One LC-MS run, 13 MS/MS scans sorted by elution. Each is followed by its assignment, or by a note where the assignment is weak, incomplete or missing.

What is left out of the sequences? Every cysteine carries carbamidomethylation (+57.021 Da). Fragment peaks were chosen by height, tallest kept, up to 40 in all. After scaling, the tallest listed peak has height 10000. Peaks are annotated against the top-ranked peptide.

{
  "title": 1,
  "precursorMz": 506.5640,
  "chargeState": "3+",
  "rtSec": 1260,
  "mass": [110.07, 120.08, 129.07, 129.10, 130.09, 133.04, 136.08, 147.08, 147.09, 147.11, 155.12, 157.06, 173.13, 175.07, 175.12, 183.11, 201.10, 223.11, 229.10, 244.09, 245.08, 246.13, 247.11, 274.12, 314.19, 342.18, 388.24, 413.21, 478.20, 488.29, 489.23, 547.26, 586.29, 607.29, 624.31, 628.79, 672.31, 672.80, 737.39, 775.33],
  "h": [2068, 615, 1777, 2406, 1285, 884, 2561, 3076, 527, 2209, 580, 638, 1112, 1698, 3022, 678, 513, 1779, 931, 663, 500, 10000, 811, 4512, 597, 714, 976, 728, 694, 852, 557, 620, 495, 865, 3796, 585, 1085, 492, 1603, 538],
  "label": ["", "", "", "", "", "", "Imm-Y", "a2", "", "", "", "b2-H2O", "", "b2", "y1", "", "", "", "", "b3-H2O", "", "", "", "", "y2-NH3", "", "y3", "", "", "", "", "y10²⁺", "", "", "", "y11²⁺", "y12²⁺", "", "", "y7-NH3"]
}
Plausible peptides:
#1 SSSYTSISSDDGRR | 0.90

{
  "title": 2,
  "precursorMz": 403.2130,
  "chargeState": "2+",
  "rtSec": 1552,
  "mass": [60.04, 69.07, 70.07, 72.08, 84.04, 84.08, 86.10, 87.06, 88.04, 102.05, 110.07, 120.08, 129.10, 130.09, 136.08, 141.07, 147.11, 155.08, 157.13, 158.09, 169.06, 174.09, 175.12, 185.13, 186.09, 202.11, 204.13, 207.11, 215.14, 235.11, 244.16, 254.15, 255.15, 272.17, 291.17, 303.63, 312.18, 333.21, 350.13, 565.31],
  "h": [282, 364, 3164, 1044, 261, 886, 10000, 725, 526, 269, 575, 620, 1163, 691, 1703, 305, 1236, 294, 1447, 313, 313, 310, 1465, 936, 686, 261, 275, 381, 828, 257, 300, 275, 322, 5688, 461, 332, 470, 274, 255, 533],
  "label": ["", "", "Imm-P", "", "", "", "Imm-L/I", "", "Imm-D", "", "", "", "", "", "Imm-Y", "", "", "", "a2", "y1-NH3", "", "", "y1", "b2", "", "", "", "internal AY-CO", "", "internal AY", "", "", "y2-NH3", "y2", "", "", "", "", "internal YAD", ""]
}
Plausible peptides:
#1 IAYADPR | 0.75

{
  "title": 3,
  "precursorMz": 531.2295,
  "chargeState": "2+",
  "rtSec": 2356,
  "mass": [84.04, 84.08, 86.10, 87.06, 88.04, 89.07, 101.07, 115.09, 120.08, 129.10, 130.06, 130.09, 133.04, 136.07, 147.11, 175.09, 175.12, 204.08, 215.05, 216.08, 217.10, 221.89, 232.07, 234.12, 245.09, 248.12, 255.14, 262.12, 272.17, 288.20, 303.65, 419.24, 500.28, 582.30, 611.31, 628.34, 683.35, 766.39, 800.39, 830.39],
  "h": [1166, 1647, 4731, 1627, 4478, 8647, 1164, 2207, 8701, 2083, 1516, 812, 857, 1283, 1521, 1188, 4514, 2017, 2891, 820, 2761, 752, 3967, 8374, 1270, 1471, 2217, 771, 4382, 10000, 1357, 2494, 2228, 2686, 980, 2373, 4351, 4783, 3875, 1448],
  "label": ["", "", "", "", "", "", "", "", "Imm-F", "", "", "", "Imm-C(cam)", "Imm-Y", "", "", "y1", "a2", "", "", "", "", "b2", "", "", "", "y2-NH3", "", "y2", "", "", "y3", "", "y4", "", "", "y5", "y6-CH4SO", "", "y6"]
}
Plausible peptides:
#1 ACM(ox)TYFPR | 0.99

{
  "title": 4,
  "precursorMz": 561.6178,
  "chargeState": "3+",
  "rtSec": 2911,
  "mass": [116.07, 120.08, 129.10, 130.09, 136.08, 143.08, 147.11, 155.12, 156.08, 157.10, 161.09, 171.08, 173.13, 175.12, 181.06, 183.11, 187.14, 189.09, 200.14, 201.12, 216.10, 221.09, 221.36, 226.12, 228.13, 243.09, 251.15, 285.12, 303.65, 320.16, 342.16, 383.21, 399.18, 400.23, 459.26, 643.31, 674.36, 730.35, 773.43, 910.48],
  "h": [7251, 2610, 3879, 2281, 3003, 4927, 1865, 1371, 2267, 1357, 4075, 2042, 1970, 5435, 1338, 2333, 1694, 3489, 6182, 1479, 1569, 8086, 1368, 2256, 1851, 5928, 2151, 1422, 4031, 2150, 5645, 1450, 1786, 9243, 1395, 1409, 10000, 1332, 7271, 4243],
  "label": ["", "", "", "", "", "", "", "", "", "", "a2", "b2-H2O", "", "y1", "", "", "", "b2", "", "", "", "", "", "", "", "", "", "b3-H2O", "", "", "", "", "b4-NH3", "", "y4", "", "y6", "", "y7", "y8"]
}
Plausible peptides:
#1 STNIEDLHVSQAVNR | 0.90

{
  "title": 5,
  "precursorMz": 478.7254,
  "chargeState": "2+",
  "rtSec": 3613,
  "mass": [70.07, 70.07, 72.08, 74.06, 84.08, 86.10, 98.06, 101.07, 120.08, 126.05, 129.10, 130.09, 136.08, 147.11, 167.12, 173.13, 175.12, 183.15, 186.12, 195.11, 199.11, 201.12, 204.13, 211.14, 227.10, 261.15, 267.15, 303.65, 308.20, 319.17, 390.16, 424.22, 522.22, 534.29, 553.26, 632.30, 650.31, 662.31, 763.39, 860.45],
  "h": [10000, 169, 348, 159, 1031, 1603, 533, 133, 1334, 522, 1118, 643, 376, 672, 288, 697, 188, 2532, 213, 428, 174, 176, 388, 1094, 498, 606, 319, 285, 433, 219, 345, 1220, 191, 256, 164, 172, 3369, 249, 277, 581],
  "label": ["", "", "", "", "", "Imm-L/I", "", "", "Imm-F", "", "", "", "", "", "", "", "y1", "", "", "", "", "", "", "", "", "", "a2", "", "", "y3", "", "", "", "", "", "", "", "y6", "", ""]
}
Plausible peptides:
#1 FFDIDSGR | 0.90

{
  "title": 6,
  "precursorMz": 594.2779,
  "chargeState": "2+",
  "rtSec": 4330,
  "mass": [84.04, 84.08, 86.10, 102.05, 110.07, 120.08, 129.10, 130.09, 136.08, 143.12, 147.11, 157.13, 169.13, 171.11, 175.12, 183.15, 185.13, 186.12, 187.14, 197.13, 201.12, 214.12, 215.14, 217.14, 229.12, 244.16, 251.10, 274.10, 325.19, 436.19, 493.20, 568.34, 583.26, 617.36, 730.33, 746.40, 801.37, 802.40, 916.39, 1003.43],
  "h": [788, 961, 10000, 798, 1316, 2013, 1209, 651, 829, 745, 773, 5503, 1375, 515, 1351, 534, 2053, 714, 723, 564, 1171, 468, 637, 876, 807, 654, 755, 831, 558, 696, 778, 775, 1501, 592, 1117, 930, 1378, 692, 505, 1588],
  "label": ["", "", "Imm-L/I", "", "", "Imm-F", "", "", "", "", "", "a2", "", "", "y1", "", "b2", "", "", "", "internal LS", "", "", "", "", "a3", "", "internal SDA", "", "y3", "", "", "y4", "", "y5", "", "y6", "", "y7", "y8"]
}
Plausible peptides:
#1 ALSDAFFTCR | 0.99

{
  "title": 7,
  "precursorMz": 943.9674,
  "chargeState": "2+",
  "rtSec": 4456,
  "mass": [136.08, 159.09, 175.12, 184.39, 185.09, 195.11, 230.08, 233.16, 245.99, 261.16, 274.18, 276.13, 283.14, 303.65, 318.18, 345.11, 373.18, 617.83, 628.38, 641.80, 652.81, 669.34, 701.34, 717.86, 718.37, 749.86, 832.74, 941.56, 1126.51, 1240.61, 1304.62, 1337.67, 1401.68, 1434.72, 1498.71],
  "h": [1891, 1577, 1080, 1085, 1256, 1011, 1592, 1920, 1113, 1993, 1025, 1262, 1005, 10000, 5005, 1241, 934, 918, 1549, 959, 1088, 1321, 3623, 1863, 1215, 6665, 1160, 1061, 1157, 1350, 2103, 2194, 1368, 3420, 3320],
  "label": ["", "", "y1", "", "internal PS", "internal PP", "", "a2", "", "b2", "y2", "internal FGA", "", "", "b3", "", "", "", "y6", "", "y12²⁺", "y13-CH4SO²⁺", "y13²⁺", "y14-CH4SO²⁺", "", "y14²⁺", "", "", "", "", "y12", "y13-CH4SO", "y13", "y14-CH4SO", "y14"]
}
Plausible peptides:
#1 IFGAPPPSESM(ox)EGPSLVR | 0.90

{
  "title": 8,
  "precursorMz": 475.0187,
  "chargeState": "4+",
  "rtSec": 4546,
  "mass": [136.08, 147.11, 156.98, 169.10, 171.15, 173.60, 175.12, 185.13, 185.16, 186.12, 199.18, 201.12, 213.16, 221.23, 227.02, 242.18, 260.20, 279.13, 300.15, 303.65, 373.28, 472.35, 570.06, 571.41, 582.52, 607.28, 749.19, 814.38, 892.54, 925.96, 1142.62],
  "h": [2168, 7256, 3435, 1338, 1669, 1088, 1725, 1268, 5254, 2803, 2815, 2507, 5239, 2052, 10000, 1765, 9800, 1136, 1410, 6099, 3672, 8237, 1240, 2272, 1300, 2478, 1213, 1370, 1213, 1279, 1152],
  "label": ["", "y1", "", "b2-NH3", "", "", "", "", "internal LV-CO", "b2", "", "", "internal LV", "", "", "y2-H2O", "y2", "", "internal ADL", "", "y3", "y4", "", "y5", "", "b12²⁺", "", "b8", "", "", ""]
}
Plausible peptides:
#1 KGTMTTGHNVADLVVILK | 0.90

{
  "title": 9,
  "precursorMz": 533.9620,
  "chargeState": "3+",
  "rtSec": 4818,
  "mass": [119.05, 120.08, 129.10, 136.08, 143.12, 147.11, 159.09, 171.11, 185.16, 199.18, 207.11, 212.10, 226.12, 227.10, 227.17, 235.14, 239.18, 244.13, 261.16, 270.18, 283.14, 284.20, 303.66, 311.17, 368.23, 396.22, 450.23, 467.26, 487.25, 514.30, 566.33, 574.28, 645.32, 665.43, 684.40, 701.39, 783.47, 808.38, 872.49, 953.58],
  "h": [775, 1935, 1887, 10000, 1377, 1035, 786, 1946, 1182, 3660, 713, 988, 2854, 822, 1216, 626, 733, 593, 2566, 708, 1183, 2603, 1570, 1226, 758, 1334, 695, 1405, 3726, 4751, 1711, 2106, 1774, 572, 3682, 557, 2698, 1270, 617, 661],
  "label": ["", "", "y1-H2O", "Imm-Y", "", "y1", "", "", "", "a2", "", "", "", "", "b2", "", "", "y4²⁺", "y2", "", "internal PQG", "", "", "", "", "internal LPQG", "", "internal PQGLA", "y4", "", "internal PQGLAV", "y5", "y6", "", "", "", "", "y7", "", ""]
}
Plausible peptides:
#1 LLPQGLAVYASPENK | 0.99
Likely interfering peptide: IGIVGLPNVGK (2+, m/z 533.83): b2 171.11, b3 284.20, y5 514.30, y7 684.40, y8 783.47, y10 953.58

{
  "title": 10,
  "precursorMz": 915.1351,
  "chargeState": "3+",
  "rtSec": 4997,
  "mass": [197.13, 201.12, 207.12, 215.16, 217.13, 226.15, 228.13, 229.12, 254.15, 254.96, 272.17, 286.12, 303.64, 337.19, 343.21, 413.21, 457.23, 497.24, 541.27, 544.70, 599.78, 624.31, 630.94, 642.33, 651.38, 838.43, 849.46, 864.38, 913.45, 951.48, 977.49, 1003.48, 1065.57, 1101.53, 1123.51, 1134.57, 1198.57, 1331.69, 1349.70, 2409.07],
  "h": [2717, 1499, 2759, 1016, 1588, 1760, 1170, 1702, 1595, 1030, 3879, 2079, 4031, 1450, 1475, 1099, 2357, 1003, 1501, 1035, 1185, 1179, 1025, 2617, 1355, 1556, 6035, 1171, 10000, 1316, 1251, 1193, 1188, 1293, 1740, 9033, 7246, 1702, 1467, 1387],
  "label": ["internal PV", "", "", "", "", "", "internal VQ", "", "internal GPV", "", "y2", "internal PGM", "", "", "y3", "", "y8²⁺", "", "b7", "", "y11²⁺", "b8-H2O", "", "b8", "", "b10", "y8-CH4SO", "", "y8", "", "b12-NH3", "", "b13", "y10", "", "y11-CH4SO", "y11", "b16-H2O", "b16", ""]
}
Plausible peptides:
#1 AVQGGGATPVVGAVQGPVPGMPPM(ox)TQAPR | 0.90

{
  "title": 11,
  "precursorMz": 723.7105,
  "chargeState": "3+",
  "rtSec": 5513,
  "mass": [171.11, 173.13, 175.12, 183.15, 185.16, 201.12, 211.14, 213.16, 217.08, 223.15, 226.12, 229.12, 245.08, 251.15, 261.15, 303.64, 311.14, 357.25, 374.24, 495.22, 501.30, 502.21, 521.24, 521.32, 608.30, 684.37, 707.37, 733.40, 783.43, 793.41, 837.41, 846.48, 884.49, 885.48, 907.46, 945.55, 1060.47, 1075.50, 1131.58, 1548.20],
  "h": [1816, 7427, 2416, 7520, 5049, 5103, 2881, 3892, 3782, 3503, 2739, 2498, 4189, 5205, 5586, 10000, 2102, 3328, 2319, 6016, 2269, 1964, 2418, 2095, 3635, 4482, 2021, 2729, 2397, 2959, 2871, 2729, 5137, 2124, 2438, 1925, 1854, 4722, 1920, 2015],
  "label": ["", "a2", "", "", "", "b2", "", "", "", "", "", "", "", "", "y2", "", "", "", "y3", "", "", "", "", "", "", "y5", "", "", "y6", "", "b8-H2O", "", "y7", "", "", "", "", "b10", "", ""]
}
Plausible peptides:
#1 VTETVHTSYGPITVYFLNK | 0.90
Likely interfering peptide: SDIGEVILVGGMTR (2+, m/z 723.88): y1 175.12, b5 502.21, y7 733.40, y8 846.48, y9 945.55

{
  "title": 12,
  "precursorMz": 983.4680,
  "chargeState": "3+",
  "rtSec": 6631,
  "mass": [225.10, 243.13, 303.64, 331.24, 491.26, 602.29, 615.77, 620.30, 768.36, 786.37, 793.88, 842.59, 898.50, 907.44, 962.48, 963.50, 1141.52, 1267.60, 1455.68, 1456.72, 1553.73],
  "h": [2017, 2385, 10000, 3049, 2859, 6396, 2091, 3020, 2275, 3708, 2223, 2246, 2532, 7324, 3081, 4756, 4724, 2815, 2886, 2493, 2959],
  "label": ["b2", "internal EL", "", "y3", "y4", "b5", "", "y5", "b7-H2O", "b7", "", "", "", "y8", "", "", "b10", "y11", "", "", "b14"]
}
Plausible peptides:
#1 HSTIYPSPEELEAVQNM(ox)VSTVECALK | 0.90

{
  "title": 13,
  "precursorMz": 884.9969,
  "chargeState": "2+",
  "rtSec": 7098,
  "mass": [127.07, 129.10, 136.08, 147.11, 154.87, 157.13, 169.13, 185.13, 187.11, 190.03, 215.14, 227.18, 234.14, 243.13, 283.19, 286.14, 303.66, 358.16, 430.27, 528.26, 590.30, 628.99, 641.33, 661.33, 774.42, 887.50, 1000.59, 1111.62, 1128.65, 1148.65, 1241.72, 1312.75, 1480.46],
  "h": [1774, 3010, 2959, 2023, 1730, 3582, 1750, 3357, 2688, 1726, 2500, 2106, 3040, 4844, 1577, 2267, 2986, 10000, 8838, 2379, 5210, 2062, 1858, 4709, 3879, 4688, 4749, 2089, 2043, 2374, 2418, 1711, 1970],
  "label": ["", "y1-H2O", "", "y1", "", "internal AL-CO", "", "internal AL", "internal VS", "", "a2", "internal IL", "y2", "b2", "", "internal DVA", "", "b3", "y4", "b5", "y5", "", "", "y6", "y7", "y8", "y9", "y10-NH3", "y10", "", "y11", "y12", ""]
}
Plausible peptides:
#1 LEDVALQILLACPVSK | 0.99

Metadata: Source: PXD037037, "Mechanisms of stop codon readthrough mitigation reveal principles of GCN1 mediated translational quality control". Species listed for the study: Caenorhabditis elegans and Homo sapiens. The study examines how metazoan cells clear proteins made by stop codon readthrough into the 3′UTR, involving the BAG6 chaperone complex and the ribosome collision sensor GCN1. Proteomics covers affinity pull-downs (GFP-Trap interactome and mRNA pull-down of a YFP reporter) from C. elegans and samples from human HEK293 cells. Proteolysis: trypsin. Recorded with HCD fragmentation (instrument: Q Exactive HF).